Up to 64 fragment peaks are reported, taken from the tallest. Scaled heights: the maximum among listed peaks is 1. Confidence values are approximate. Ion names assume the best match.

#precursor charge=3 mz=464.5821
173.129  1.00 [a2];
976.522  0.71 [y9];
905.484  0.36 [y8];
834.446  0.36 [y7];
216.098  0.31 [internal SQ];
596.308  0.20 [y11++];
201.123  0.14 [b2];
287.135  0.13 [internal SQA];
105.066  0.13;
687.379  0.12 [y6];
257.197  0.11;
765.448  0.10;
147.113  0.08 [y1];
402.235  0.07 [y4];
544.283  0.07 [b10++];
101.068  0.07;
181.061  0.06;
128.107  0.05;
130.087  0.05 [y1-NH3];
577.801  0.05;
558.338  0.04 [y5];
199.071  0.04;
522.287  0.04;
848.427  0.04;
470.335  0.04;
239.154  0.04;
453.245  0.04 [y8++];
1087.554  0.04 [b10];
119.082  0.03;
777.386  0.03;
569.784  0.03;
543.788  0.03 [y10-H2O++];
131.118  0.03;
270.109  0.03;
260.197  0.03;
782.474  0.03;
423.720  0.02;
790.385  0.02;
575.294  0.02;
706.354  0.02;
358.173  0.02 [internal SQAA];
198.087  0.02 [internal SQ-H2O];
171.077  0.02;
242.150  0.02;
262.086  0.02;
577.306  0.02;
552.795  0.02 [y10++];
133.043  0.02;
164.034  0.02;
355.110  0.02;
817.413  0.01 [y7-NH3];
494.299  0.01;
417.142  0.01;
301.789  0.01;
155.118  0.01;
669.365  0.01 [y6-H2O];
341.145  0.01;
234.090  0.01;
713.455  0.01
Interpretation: TVSQAAFERPGTK
Assignment confidence: firm, 99%
Not ruled out: n/a
Modifications: none
Molecular formula: C60H98N18O20
Theoretical neutral mass: 1390.7205 Da
Error: +2.9 ppm
Share of listed intensity explained: 75%
Source protein: Putative phospholipase (SMACR_07063, A0A8S8ZTS7)
Protein's organism: Sordaria macrospora
Neutral mass: 1390.724 Da

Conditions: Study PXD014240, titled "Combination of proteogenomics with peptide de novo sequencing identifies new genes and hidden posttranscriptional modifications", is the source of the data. The sample under study is from Sordaria macrospora. The sample: strain: R19027 (wild type); genotype: wild type; genome: PRJNA391581; material: mycelium; time: 7 days; medium: BMM liquid medium; method: trypsin digestion, pH 8. The proteins had been digested by trypsin.